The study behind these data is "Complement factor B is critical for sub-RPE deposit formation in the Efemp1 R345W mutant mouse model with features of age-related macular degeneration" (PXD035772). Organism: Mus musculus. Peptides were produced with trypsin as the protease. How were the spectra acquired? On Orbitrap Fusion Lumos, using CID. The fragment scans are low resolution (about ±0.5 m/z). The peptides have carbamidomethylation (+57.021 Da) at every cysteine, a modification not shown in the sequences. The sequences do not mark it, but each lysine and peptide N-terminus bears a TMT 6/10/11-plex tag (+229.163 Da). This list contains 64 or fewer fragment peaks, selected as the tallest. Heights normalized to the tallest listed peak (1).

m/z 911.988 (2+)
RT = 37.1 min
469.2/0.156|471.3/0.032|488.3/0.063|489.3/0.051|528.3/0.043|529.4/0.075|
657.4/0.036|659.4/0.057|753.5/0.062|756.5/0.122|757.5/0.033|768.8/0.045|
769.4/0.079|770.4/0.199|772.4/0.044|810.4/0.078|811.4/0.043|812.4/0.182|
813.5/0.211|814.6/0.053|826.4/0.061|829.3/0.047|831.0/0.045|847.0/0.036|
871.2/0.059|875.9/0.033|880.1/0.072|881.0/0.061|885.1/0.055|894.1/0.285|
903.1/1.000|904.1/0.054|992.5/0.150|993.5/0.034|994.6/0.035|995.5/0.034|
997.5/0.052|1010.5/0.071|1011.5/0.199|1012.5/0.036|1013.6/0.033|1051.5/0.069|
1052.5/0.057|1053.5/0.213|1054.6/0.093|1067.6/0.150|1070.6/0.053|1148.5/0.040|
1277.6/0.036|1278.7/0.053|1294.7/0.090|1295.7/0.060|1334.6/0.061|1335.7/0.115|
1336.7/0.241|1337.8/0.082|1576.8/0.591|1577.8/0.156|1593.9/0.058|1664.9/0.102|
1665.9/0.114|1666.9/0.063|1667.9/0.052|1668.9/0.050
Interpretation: GPSGPQGP(ox)SGPP(ox)GP(ox)K, probability 60%; or GPSGP(ox)QGPSGPP(ox)GP(ox)K, probability 5%
Same sequence; the site is what is uncertain.
Neutral mass: 1821.961 Da
Fragment matches for the first candidate:
469.2/0.156 = ?|471.3/0.032 = ?|488.3/0.063 = ?|489.3/0.051 = y2|528.3/0.043 = ?|529.4/0.075 = y3-NH3|
657.4/0.036 = ?|659.4/0.057 = y4|753.5/0.062 = b6|756.5/0.122 = y5|757.5/0.033 = y5 isotope|768.8/0.045 = ?|
769.4/0.079 = ?|770.4/0.199 = ?|772.4/0.044 = ?|810.4/0.078 = b7|811.4/0.043 = b7 isotope|812.4/0.182 = ?|
813.5/0.211 = y6|814.6/0.053 = y6 isotope|826.4/0.061 = ?|829.3/0.047 = ?|831.0/0.045 = ?|847.0/0.036 = ?|
871.2/0.059 = ?|875.9/0.033 = ?|880.1/0.072 = ?|881.0/0.061 = ?|885.1/0.055 = ?|894.1/0.285 = ?|
903.1/1.000 = precursor-H2O++|904.1/0.054 = ?|992.5/0.150 = b9-H2O|993.5/0.034 = ?|994.6/0.035 = ?|995.5/0.034 = ?|
997.5/0.052 = ?|1010.5/0.071 = b9|1011.5/0.199 = ?|1012.5/0.036 = ?|1013.6/0.033 = ?|1051.5/0.069 = ?|
1052.5/0.057 = ?|1053.5/0.213 = y9-NH3|1054.6/0.093 = y9-NH3 isotope|1067.6/0.150 = b10|1070.6/0.053 = y9|1148.5/0.040 = ?|
1277.6/0.036 = ?|1278.7/0.053 = y11-NH3|1294.7/0.090 = ?|1295.7/0.060 = ?|1334.6/0.061 = b13|1335.7/0.115 = y12-NH3|
1336.7/0.241 = ?|1337.8/0.082 = ?|1576.8/0.591 = ?|1577.8/0.156 = ?|1593.9/0.058 = ?|1664.9/0.102 = ?|
1665.9/0.114 = ?|1666.9/0.063 = ?|1667.9/0.052 = ?|1668.9/0.050 = ?